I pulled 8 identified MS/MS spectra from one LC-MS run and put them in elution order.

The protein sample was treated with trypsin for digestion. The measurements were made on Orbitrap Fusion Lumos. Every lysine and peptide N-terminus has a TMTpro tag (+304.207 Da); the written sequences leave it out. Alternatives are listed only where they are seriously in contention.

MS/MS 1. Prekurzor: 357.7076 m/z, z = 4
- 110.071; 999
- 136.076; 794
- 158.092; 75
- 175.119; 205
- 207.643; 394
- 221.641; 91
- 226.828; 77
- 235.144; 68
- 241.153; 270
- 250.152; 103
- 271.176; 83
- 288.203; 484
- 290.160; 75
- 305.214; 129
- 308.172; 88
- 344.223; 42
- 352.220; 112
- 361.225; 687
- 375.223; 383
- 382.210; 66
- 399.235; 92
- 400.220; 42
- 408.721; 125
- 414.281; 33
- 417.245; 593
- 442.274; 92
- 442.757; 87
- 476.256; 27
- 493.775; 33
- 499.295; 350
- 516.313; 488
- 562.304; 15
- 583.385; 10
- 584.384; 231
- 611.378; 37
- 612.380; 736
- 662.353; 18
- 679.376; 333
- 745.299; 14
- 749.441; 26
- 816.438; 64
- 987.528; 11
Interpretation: HGLHYVELR (confidence 0.99)
Modified residues: only the fixed ones | Precursor mass error: +0.5 ppm
Assigned peaks: y1 (175.119), y2 (288.203), y3 (417.245), y4 (516.313), y5 (679.376), y6 (816.438), y6^2 (408.721), y8^2 (493.775), b1 (442.274), b1^2 (221.641), b2 (499.295), b2^2 (250.152), b3 (612.380), b4 (749.441), b4^2 (375.223), y1-NH3 (158.092), y2-NH3 (271.176), y3-H2O (399.235), y3-NH3 (400.220), y5-NH3 (662.353), a1 (414.281), a3 (584.384), int. GLH (308.172), immonium H (110.071), immonium Y (136.076), tag ion (305.214)

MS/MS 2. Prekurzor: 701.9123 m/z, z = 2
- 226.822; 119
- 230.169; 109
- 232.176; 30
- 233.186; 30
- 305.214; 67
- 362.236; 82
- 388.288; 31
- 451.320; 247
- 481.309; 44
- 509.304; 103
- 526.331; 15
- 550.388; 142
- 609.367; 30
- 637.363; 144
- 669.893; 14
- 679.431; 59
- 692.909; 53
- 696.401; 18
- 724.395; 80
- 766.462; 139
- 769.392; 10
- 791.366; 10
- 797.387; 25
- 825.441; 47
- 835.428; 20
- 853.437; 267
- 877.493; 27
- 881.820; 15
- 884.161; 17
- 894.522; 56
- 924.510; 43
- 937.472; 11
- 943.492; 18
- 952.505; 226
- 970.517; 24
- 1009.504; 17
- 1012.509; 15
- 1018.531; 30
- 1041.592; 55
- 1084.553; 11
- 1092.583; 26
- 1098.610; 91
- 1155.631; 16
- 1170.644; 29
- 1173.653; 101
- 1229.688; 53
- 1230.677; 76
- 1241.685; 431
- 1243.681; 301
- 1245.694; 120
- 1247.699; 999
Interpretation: GFQSEVK (confidence 0.99)
Modified residues: only the fixed ones | Precursor mass error: -0.9 ppm
Assigned peaks: y1 (451.320), y2 (550.388), y3 (679.431), y4 (766.462), y5 (894.522), y6 (1041.592), b1 (362.236), b2 (509.304), b3 (637.363), b4 (724.395), b5 (853.437), b6 (952.505), y5-NH3 (877.493), b5-H2O (835.428), a2 (481.309), a3 (609.367), a4 (696.401), a5 (825.441), a6 (924.510), parent-H2O^2 (692.909), tag ion (305.214)

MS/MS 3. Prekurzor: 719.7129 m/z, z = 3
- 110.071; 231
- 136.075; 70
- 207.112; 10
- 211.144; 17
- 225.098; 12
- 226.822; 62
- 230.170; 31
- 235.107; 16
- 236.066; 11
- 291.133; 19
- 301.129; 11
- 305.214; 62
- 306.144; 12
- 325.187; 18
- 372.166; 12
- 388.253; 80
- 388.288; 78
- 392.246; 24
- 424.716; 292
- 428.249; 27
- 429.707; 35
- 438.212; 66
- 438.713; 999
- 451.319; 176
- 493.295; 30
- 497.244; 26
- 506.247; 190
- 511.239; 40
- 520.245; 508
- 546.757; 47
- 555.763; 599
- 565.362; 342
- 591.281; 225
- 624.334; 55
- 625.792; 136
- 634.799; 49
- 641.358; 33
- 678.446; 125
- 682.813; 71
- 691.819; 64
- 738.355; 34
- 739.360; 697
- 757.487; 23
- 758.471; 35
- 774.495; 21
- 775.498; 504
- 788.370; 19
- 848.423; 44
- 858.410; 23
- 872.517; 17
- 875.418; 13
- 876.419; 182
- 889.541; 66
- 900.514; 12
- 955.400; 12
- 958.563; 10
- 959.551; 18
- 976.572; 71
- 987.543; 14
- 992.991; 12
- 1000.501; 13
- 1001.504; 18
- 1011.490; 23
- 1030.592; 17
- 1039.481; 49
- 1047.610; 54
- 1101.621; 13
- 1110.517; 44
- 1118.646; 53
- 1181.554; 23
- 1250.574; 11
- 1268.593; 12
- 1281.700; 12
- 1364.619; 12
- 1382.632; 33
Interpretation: STMDHYAASNPLNK (confidence 0.99)
Modified residues: only the fixed ones | Precursor mass error: -0.6 ppm
Assigned peaks: y1 (451.319), y2 (565.362), y3 (678.446), y4 (775.498), y4^2 (388.253), y5 (889.541), y6 (976.572), y7 (1047.610), y8 (1118.646), y9 (1281.700), y9^2 (641.358), b1 (392.246), b2 (493.295), b3 (624.334), b4 (739.360), b5 (876.419), b5^2 (438.713), b6 (1039.481), b6^2 (520.245), b7 (1110.517), b7^2 (555.763), b8 (1181.554), b8^2 (591.281), b9 (1268.593), b9^2 (634.799), b10 (1382.632), b10^2 (691.819), y4-H2O (757.487), y4-NH3 (758.471), y5-NH3 (872.517), y6-H2O (958.563), y6-NH3 (959.551), y7-NH3 (1030.592), y8-NH3 (1101.621), b5-H2O (858.410), b5-H2O^2 (429.707), b6-H2O^2 (511.239), b7-H2O^2 (546.757), b9-H2O (1250.574), b9-H2O^2 (625.792), b10-H2O (1364.619), b10-H2O^2 (682.813), b12-NH3^2 (788.370), a5 (848.423), a6 (1011.490), int. YA-CO (207.112), int. PL (211.144), int. YA (235.107), int. HY (301.129), int. YAA (306.144), int. NPL (325.187), int. HYA (372.166), immonium H (110.071), immonium Y (136.075), tag ion (305.214)

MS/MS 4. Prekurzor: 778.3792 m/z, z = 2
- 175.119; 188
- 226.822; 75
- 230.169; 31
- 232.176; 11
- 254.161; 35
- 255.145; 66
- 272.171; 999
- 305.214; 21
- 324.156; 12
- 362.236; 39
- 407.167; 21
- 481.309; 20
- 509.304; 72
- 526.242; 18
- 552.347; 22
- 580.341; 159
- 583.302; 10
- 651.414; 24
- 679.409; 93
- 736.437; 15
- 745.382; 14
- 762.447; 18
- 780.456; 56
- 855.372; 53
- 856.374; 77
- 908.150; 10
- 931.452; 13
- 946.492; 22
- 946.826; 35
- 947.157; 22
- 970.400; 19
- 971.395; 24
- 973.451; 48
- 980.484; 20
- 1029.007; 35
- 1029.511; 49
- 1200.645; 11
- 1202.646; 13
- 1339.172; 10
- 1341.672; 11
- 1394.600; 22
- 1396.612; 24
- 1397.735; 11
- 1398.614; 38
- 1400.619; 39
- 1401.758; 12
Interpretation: YDYGQYTWR (confidence 0.90)
Modified residues: only the fixed ones | Precursor mass error: +0.7 ppm
Assigned peaks: y1 (175.119), y7 (973.451), b2 (583.302), b5 (931.452), tag ion (305.214)

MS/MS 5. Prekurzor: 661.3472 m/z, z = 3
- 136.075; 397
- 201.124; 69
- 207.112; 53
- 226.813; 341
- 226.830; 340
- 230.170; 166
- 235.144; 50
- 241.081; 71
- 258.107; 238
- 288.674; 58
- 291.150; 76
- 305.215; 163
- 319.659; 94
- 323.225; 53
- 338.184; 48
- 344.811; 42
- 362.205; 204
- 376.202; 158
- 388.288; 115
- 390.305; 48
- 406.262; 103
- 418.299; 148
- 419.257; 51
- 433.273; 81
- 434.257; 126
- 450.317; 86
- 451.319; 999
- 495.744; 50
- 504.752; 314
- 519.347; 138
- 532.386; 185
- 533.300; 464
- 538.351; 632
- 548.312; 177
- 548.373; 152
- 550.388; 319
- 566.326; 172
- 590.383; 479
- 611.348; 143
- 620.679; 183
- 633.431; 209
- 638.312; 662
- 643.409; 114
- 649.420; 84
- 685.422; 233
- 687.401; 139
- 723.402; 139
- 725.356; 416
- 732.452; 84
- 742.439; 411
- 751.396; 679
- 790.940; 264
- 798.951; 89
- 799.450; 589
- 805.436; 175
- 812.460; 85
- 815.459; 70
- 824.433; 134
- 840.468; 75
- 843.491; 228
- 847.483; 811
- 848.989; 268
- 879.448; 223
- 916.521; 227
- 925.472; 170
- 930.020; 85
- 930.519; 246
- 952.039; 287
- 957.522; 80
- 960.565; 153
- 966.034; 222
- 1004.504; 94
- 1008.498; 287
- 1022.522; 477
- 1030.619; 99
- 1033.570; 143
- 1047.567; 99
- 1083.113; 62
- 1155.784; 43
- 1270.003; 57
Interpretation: EM(ox)GLQEMTGFSK (confidence 0.99)
Modified residues: oxidation on M2 | Precursor mass error: +2.6 ppm
Assigned peaks: y1 (451.319), y2 (538.351), y3 (685.422), y4 (742.439), y5 (843.491), b1 (434.257), b3 (638.312), b4 (751.396), b5 (879.448), b6 (1008.498), b4-CH4SO (687.401), b5-CH4SO (815.459), a1 (406.262), a4 (723.402), tag ion (305.215)
Apparently also in the isolation window: TIAAADLPTVGTAGTYR, 3+, precursor 661.37. Ions: y2 (338.184), b2 (519.347), b3 (590.383), y7 (725.356), b5 (732.452), b6 (847.483), y9 (925.472), b7 (960.565), y10 (1022.522)

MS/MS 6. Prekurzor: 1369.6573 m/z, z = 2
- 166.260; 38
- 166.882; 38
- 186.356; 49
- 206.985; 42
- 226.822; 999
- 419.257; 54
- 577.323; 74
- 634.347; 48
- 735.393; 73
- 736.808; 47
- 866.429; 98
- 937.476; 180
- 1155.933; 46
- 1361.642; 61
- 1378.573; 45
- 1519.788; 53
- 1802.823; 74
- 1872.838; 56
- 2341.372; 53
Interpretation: NASGTMAPLSAYSSTEWTYGSPR (confidence 0.90)
Modified residues: only the fixed ones | Precursor mass error: +0.8 ppm
Assigned peaks: b1 (419.257), b3 (577.323), b4 (634.347), b5 (735.393), b6 (866.429), b7 (937.476)

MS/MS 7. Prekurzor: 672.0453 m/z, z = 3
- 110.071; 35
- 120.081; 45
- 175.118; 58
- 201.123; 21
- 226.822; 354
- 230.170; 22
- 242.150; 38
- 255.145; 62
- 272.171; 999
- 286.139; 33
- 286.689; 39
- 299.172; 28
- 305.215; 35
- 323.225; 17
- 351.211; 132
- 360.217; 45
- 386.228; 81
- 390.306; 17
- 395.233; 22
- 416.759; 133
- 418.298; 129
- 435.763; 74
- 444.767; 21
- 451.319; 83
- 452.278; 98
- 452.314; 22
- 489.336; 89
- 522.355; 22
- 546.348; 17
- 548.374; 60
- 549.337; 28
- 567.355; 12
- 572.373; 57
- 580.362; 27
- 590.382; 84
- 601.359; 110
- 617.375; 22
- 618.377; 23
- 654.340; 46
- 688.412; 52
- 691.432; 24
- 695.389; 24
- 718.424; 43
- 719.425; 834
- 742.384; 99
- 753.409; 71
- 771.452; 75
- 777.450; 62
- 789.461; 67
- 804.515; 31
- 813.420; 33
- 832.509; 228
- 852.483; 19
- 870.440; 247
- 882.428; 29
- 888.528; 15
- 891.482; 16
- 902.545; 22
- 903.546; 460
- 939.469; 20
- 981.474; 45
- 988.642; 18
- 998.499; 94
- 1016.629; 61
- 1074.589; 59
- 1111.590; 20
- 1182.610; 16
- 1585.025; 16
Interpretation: LATELALQGAAGNIDPR (confidence 0.99)
Modified residues: only the fixed ones | Precursor mass error: -1.9 ppm
Assigned peaks: y1 (175.118), y2 (272.171), y7 (742.384), y8 (813.420), y9 (870.440), y10 (998.499), y11 (1111.590), y12 (1182.610), b1 (418.298), b2 (489.336), b3 (590.382), b4 (719.425), b5 (832.509), b6 (903.546), b7 (1016.629), y2-NH3 (255.145), y10-NH3 (981.474), b3-H2O (572.373), a1 (390.306), a4 (691.432), a5 (804.515), int. LQ (242.150), int. LQG (299.172), tag ion (305.215)

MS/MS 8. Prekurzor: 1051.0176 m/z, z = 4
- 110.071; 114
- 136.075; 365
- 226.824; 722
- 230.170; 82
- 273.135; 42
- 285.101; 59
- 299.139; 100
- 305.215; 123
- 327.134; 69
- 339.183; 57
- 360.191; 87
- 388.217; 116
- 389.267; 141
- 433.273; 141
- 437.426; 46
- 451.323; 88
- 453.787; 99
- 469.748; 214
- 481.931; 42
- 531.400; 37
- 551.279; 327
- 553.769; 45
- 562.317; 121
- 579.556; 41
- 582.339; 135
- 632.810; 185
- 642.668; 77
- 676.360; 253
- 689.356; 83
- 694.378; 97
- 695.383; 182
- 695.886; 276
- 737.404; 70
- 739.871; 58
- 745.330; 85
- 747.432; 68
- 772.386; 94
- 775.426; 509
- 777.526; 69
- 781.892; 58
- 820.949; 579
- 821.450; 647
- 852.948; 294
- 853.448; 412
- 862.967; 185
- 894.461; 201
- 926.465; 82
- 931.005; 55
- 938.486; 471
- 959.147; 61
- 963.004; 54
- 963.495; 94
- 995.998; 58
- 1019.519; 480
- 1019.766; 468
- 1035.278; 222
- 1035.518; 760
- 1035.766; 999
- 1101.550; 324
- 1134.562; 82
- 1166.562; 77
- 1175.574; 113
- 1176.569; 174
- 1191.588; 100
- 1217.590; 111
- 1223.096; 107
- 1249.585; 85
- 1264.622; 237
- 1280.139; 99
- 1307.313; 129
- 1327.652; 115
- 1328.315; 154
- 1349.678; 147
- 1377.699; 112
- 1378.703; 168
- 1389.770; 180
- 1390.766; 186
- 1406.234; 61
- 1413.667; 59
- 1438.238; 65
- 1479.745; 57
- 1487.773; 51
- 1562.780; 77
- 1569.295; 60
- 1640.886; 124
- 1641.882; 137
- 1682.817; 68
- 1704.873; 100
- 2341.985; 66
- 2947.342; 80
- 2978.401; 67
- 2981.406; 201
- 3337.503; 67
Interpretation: QENVYYYITTLNENYHM(ox)PAM(ox)PEGAEEGIRK (confidence 0.99)
Modified residues: oxidation on M17 and oxidation on M20 | Precursor mass error: -0.4 ppm
Assigned peaks: y1 (451.323), y4 (777.526), y4^2 (389.267), y5^2 (453.787), y8^2 (582.339), y10 (1389.770), y10^2 (695.383), y13 (1704.873), y13^2 (852.948), y14^2 (926.465), b1 (433.273), b2 (562.317), b3 (676.360), b4 (775.426), b5 (938.486), b6 (1101.550), b7 (1264.622), b8 (1377.699), b16^2 (1175.574), y13-CH4SO (1640.886), y13-CH4SO^2 (820.949), y14-CH4SO^2 (894.461), b10-NH3 (1562.780), b16-H2O^2 (1166.562), a4 (747.432), immonium H (110.071), immonium Y (136.075), tag ion (305.215), y10^2 iso1 (695.886), y13-CH4SO^2 iso1 (821.450), y13^2 iso1 (853.448), b8 iso1 (1378.703), y10 iso1 (1390.766), y13-CH4SO iso1 (1641.882)